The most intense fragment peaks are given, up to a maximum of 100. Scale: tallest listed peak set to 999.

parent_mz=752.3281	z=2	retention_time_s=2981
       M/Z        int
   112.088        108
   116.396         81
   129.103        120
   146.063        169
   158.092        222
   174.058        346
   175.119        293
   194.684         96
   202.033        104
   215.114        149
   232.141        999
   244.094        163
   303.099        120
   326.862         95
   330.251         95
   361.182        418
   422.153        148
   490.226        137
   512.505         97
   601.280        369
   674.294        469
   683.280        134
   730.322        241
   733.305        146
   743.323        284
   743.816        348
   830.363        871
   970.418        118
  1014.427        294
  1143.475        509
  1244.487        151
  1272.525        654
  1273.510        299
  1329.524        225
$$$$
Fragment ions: y1 +R (175.119); y2 +G (232.141); y3 +E (361.182); y4 +E (490.226); y6 +NE (733.305); y7 +P (830.363); y10 2+ +NTR (601.280); b1 +[+42.0106]-M (174.058); b2 +E (303.099); b5 +NTR (674.294); b8 +PNE (1014.427); b9 +E (1143.475); b10 +E (1272.525); b11 +G (1329.524); y1-NH3 (158.092); y2-NH3 (215.114); a1 (146.063); prec-H2O 2+ (743.323); prec-NH3 2+ (743.816); internal-EN (244.094); imm(R-NH3) (112.088)
Peptide call: [+42.0106]-MENTRPNEEEGR
Assignment confidence: confident
Also possible: none
Modifications: acetylation on the N-terminus; Molecular formula: C58H94N20O25S; Theoretical neutral mass: 1502.6420 Da; Precursor error: -0.2 ppm; Intensity explained: 80%; Backbone bonds with an ion: 8 of 11; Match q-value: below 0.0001; Observed mass: 1502.642 Da; Residues the ladder does not order: N3-R5, N7-E8

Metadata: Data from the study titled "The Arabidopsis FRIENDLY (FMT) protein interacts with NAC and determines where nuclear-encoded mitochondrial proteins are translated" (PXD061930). Species sampled: Arabidopsis thaliana. Recorded for this sample: material: seedlings; time: 8 days growth, 6 h biotin labelling; medium: liquid medium; extract: streptavidin-purified biotinylated proteins, on-bead trypsin digest. Proteins were cut into peptides with trypsin. The mass spectrometer was Q Exactive Plus.